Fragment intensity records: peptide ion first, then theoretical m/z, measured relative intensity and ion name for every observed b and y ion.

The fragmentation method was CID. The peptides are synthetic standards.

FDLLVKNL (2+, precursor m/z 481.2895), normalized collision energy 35
246.145, 105 = y2
263.103, 315 = b2
350.242, 53 = y6++
374.240, 526 = y3
376.187, 500 = b3
415.742, 263 = b7++
473.308, 999 = y4
489.271, 105 = b4
586.392, 421 = y5
588.339, 421 = b5
699.476, 500 = y6
716.434, 158 = b6
814.503, 53 = y7
830.477, 184 = b7

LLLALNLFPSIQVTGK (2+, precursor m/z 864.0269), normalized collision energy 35
305.182, 30 = y3
340.259, 20 = b3
404.250, 30 = y4
411.297, 60 = b4
488.777, 10 = y9++
524.381, 90 = b5
532.309, 70 = y5
602.340, 30 = y11++
638.424, 110 = b6
645.393, 20 = y6
658.882, 10 = y12++
694.401, 10 = y13++
732.425, 90 = y7
750.943, 40 = y14++
751.508, 260 = b7
807.485, 50 = y15++
829.478, 999 = y8
898.576, 180 = b8
976.546, 709 = y9
995.629, 20 = b9
1082.661, 10 = b10
1089.630, 160 = y10
1195.745, 40 = b11
1203.673, 260 = y11
1316.757, 70 = y12
1323.803, 20 = b12
1387.794, 40 = y13
1422.872, 30 = b13
1523.920, 20 = b14

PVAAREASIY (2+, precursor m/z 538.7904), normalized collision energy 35
182.081, 290 = y1
197.128, 200 = b2
248.156, 10 = b5++
268.166, 70 = b3
295.165, 130 = y2
312.677, 30 = b6++
339.203, 50 = b4
348.195, 120 = b7++
382.197, 70 = y3
391.711, 360 = b8++
440.730, 30 = y8++
448.253, 999 = b9++
453.234, 20 = y4
490.264, 10 = y9++
495.304, 90 = b5
624.346, 50 = b6
695.383, 320 = b7
738.378, 90 = y6
782.416, 679 = b8
809.415, 140 = y7
880.452, 879 = y8
895.500, 729 = b9
979.521, 40 = y9

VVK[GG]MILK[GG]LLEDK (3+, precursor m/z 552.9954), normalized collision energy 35
199.144, 150 = b2
252.637, 30 = y4++
262.140, 180 = y2
286.665, 20 = b4++
343.207, 30 = b5++
391.182, 180 = y3
399.749, 10 = b6++
430.248, 190 = y6++
441.282, 120 = b3
486.790, 519 = y7++
504.266, 460 = y4
520.818, 280 = b7++
543.332, 340 = y8++
572.322, 60 = b4
577.360, 170 = b8++
608.852, 140 = y9++
617.350, 470 = y5
633.902, 190 = b9++
685.407, 210 = b5
698.423, 180 = b10++
729.921, 999 = y10++
755.937, 120 = b11++
779.455, 240 = y11++
798.491, 170 = b6
859.488, 110 = y6
972.572, 40 = y7
1040.629, 10 = b7